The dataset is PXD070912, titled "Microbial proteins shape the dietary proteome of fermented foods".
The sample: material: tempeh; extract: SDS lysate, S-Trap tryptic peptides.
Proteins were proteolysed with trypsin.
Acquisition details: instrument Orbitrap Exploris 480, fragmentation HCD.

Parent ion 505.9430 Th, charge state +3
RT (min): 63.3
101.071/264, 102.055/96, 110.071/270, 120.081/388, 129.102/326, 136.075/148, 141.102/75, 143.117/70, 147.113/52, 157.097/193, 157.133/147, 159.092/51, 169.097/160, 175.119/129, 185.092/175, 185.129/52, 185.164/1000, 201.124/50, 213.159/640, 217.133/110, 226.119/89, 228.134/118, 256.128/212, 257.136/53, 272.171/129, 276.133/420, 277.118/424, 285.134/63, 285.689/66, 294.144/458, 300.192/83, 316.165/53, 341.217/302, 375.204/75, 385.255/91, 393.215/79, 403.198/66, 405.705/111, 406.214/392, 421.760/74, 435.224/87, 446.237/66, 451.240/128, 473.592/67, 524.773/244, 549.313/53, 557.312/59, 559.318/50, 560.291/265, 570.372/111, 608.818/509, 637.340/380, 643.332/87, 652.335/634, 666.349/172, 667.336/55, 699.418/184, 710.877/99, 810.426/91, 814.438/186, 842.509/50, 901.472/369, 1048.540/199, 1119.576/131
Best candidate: LVSPAFSN(deam)EGKLPR
Match confidence: 99%
Alternative assignments: none close
Modifications: deamidation on N8
Precursor error: -1.4 ppm
Intensity explained: 59%
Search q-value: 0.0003
Neutral mass: 1514.807 Da
Fragment ions: 102.06 imm(E), 120.08 imm(F), 141.10 int. PA-CO, 157.10 int. SP-CO, 169.10 int. PA, 175.12 y1, 185.09 int. SP, 185.16 a2, 213.16 b2, 256.13 int. SPA, 272.17 y2, 285.69 y5++, 300.19 b3, 316.17 int. PAF, 385.26 y3, 403.20 int. SPAF, 406.21 y11+++, 435.22 y12+++, 451.24 y8++, 524.77 y9++, 560.29 y10++, 570.37 y5, 608.82 y11++, 643.33 y12-H2O++, 652.34 y12++, 699.42 y6, 814.44 y7, 901.47 y8, 1048.54 y9, 1119.58 y10